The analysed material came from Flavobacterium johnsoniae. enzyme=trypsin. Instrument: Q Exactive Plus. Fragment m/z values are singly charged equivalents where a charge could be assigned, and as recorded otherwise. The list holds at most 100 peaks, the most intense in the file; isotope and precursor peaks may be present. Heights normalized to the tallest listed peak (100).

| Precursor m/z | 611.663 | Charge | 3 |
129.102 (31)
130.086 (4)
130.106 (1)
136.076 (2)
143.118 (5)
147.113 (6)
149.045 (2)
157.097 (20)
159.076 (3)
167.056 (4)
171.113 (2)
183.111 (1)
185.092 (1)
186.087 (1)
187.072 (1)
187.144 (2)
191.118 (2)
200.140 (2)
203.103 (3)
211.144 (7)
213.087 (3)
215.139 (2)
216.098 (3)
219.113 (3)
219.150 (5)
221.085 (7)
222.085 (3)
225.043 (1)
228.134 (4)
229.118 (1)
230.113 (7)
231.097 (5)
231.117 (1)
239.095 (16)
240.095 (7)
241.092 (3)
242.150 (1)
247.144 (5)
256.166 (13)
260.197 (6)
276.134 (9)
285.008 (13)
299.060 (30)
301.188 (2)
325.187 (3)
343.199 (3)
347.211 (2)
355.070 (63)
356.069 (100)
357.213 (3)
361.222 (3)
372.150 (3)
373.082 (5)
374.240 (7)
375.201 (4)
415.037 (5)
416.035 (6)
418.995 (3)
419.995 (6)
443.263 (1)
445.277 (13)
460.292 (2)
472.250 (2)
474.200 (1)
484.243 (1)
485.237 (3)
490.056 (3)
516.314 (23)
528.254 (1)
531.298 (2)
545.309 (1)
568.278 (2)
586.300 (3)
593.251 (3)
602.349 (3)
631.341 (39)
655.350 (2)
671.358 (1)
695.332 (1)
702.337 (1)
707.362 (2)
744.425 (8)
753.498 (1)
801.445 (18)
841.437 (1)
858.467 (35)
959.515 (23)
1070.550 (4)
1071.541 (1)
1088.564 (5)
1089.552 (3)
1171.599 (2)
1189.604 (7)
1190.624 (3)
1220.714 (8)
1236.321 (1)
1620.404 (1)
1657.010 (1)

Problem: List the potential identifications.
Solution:
1. GVVFAGLTETGGLDAANLK (0.99)

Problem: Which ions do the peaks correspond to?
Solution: 129.102 (a2), 130.086 (y1-NH3), 130.106 (a2 M+1), 143.118 (internal GL-CO), 147.113 (y1), 157.097 (b2), 159.076 (internal TG), 171.113 (internal GL), 186.087 (internal AN), 187.072 (internal DA), 187.144 (internal LT-CO), 191.118 (internal FA-CO), 200.140 (internal NL-CO), 203.103 (internal TE-CO), 213.087 (internal TE-H2O), 215.139 (internal LT), 216.098 (internal TGG), 219.113 (internal FA), 219.150 (internal VF-CO), 228.134 (internal NL), 229.118 (internal LD), 231.097 (internal TE), 242.150 (internal AGL), 247.144 (internal VF), 256.166 (b3), 260.197 (y2), 276.134 (internal FAG), 343.199 (internal AGLT), 357.213 (y3-NH3), 372.150 (internal DAAN), 374.240 (y3), 375.201 (internal VFAG), 445.277 (y4), 516.314 (y5), 531.298 (b6), 586.300 (y12-H2O 2+), 631.341 (y6), 671.358 (y14-H2O 2+), 707.362 (y15-NH3 2+), 744.425 (y7), 801.445 (y8), 841.437 (y9-NH3), 858.467 (y9), 959.515 (y10), 1070.550 (y11-H2O), 1088.564 (y11), 1089.552 (b12), 1171.599 (y12-H2O), 1189.604 (y12)

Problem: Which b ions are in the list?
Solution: b2, b3, b6 and b12.

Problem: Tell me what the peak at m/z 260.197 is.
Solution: Ion: y2. m/z: 260.197. Corresponds to the last 2 residues (LK), charge 1+.